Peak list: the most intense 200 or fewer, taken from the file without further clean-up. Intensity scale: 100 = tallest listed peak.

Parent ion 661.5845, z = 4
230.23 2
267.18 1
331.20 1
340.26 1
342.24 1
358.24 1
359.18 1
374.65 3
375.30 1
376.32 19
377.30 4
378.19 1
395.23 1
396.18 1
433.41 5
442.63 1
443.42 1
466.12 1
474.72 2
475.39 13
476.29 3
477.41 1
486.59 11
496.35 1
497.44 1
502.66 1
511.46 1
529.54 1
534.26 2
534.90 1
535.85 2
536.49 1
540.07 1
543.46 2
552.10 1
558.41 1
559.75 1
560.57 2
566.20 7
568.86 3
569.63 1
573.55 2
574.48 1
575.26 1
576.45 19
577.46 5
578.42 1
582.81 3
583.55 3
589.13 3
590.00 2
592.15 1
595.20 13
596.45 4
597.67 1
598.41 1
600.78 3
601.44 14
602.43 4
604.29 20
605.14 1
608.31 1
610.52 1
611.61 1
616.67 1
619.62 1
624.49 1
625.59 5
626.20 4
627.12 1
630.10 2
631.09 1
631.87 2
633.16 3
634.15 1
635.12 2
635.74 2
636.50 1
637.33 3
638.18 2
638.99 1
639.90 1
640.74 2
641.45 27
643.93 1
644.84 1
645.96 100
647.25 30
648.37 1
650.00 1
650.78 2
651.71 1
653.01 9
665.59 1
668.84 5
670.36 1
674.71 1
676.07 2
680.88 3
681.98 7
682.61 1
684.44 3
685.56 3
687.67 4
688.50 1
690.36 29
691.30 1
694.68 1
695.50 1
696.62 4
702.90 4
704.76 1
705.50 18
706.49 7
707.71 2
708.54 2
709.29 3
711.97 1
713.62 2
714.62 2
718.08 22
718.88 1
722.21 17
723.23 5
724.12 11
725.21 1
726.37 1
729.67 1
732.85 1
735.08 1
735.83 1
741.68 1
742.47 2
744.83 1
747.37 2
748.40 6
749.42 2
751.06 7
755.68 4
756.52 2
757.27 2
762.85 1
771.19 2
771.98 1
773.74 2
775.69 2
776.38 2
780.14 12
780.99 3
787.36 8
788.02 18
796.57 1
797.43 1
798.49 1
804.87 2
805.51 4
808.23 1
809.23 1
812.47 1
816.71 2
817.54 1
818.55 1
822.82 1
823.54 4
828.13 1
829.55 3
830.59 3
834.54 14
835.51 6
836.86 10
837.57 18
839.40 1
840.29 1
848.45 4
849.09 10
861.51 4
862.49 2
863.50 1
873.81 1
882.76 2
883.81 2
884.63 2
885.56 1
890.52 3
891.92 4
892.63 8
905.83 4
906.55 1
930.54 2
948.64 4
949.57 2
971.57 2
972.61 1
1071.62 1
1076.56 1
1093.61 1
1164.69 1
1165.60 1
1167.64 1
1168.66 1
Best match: [TMT6plex]-QQDM[Oxidation]ISHDELMVHEETVK[TMT6plex] (almost certain, 99%)
Chemical formula: C106[13C]8H185N27[15N]2O38S2
Precursor error: +0.1 ppm
Bond coverage: 11 of 17
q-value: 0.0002
Protein: Zinc finger protein 148 (ZNF148, Q9UQR1)
Organism: Homo sapiens
Residues whose order the peaks leave open: Q1-M4, D8-M11
Identified fragments: 376.32 y1; 377.30 y1 isotope; 475.39 y2; 476.29 y2 isotope; 486.59 y6^2+; 576.45 y3; 577.46 y3 isotope; 595.20 y13^3+; 601.44 b3 or y8^2+; 604.29 b13^3+; 647.25 b14^3+; 690.36 b15^3+; 705.50 y4; 706.49 y4 isotope; 722.21 b10^2+ or y10^2+; 748.40 b4; 749.42 b4 isotope; 780.14 y11^2+; 787.36 b11^2+; 834.54 y5; 835.51 y5 isotope; 836.86 b12^2+; 848.45 y12^2+; 861.51 b5; 862.49 b5 isotope

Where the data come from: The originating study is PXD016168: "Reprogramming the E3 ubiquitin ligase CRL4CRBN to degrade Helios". The sample derives from Homo sapiens. Recorded for this sample: run type: fraction series; strain: Jurkat; material: cells; health: T-cell acute lymphoblastic leukemia cell line; time: 4 hours; tmt channels: vehicle (DMSO) x3, ALV1 1 µM, ALV2 1 µM; fraction: 20. Enzyme: trypsin. Run on Orbitrap Fusion Lumos, fragmented with CID. Low-resolution MS/MS; allow 0.5 m/z on fragment masses.